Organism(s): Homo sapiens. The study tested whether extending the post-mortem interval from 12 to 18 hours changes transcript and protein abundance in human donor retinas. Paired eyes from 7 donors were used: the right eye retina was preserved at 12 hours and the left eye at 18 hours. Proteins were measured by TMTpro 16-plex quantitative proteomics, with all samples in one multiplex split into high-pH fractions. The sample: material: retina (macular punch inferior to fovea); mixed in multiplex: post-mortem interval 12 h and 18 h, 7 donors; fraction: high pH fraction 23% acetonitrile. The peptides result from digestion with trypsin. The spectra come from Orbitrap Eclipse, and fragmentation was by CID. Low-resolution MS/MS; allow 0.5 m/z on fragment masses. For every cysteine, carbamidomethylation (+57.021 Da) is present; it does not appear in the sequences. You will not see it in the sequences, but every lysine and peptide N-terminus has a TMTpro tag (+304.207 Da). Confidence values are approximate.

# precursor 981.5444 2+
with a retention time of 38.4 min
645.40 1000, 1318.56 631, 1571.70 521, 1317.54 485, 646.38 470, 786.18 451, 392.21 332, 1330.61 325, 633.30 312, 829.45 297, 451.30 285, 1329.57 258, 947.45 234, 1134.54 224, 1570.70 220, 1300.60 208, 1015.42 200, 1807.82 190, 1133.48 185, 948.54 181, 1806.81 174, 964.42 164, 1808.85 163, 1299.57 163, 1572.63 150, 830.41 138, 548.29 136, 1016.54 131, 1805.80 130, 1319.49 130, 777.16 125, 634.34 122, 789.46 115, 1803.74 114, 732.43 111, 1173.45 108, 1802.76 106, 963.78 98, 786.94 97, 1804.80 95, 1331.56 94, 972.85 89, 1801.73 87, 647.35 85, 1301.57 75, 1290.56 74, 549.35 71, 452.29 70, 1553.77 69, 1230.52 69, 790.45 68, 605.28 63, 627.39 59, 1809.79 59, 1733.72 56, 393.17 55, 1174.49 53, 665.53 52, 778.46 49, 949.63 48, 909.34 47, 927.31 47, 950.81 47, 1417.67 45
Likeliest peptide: SPGSPVGEGTGSPPK [0.99]
Molecular formula: C73[13C]14H142N18[15N]4O28; Calculated mass: 1961.0715 Da; Error: +1.4 ppm; Backbone bonds with an ion: 9 of 14; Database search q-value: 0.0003; Source protein: Alpha-adducin (ADD1, P35611); Neutral mass: 1961.074 Da; Residues the ladder does not order: P2-S4, P5-V6, G7-E8, G9-T10
Identified fragments:
  645.40 y3
  1317.54 b12
  646.38 y3 iso1
  786.18 y14 2+
  392.21 b1
  633.30 b4
  829.45 b6
  451.30 y1
  1329.57 y11
  947.45 y7
  1570.70 y14
  1015.42 b8
  1133.48 y9
  948.54 y7 iso1
  1299.57 b12-H2O
  830.41 b6 iso1
  548.29 y2
  1016.54 b8 iso1
  634.34 b4 iso1
  789.46 y5
  732.43 y4
  1173.45 b10
  452.29 y1 iso1
  1553.77 y14-NH3
  1230.52 b11
  790.45 y5 iso1
  605.28 a4
  627.39 y3-H2O
  393.17 b1 iso1
  1174.49 b10 iso1
  665.53 y11 2+